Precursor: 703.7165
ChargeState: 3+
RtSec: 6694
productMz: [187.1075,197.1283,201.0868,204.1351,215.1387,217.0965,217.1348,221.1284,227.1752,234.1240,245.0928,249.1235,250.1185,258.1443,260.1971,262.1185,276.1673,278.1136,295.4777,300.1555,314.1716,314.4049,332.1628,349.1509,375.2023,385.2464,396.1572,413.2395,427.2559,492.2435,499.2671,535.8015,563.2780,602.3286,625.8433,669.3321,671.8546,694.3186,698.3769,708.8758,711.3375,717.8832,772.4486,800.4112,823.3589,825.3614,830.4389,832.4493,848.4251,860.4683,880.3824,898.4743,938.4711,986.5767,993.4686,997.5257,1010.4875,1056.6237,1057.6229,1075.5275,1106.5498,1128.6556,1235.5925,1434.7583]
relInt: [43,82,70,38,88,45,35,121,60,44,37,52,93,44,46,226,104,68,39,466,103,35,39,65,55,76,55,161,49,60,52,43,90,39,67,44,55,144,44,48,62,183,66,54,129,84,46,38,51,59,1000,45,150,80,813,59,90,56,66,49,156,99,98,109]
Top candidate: FNLATKPSGPVHEQLETLK, 0.99
Elemental formula: C95H153N25O29
Precursor mass error: +0.5 ppm
Bond coverage: 9 of 18
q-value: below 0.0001
Species: Chlorobaculum tepidum
Measured neutral mass: 2108.128 Da
Order not shown by the fragments: F1-N2, T5-K6, G9-V11, E13-T17, L18-K19
Peak assignments: 234.1240 -> a2+; 245.0928 -> b2-NH3+; 260.1971 -> y2+; 262.1185 -> b2+; 375.2023 -> b3+; 499.2671 -> y8++; 625.8433 -> y11++; 708.8758 -> y13-H2O++; 717.8832 -> y13++; 772.4486 -> b7+; 832.4493 -> y15++; 860.4683 -> y7+; 898.4743 -> b9-H2O+; 997.5257 -> y8+; 1434.7583 -> y13+
Another precursor seems to contribute: VAEILGEMASETR/2 at m/z 703.35, with 276.1673 -> y2+; 300.1555 -> b3+; 413.2395 -> b4+; 492.2435 -> y4+; 563.2780 -> y5+; 694.3186 -> y6+; 823.3589 -> y7+; 880.3824 -> y8+; 993.4686 -> y9+; 1106.5498 -> y10+; 1235.5925 -> y11+

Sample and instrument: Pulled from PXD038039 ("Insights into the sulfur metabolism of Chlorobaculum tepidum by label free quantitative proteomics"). Material from Chlorobaculum tepidum TLS was analysed. Conditions of this sample: material: whole cell lysate; time: 40 hours post incubation. The sample was digested using trypsin. These are HCD spectra.